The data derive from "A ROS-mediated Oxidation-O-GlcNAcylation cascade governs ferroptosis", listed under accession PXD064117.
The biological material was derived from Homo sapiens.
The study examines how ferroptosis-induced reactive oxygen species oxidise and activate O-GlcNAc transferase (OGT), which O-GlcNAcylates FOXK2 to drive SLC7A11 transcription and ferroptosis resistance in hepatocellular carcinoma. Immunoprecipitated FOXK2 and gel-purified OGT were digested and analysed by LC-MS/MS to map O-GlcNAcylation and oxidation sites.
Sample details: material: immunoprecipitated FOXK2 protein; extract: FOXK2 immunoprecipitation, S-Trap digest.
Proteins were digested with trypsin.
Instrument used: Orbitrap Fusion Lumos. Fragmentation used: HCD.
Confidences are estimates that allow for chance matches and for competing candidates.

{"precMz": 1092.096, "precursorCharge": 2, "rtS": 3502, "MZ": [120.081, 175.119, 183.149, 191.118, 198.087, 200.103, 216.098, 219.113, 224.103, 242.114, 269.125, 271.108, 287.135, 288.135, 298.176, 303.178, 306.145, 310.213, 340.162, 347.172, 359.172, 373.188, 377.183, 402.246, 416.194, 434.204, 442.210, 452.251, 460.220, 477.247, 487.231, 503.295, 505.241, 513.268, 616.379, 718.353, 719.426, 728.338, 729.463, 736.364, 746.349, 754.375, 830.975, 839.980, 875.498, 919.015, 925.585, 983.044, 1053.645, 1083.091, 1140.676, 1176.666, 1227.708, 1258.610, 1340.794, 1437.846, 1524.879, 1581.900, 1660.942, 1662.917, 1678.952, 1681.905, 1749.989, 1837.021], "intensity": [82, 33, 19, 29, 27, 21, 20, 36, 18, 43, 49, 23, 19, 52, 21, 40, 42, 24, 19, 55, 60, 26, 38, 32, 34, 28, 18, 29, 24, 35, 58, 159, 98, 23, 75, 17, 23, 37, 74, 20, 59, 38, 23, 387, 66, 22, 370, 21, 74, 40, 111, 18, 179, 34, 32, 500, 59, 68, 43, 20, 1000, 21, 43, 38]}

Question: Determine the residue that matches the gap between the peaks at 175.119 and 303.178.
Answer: Gap 128.059: glutamine (Q), residue mass 128.059.

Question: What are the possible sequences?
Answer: FAQSAPGSPLSSQPVLITVQR
Probability: 99%

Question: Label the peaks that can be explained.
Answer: 120.081 (F immonium), 175.119 (y1), 191.118 (a2), 198.087 (int. QS-H2O), 200.103 (int. AQ), 216.098 (int. QS), 219.113 (b2), 224.103 (int. PGS-H2O), 242.114 (int. PGS), 269.125 (int. AQS-H2O), 287.135 (int. AQS), 298.176 (int. SPL), 303.178 (y2), 310.213 (int. PVL), 347.172 (b3), 402.246 (y3), 416.194 (b4-H2O), 434.204 (b4), 452.251 (int. PGSPL), 477.247 (a5), 487.231 (b5-H2O), 503.295 (y4), 505.241 (b5), 513.268 (int. PLSSQ), 616.379 (y5), 718.353 (a8), 719.426 (y13^2+), 728.338 (b8-H2O), 729.463 (y6), 746.349 (b8), 830.975 (y16-H2O^2+), 839.980 (y16^2+), 875.498 (y17^2+), 919.015 (y18^2+), 925.585 (y8), 983.044 (y19^2+), 1053.645 (y9), 1083.091 (parent-H2O^2+), 1140.676 (y10), 1227.708 (y11), 1258.610 (b13), 1340.794 (y12), 1437.846 (y13), 1524.879 (y14), 1581.900 (y15), 1660.942 (y16-H2O), 1678.952 (y16), 1749.989 (y17), 1837.021 (y18)

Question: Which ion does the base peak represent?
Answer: The m/z 1678.952 peak is y16, meaning the last 16 residues (PGSPLSSQPVLITVQR), charge 1+.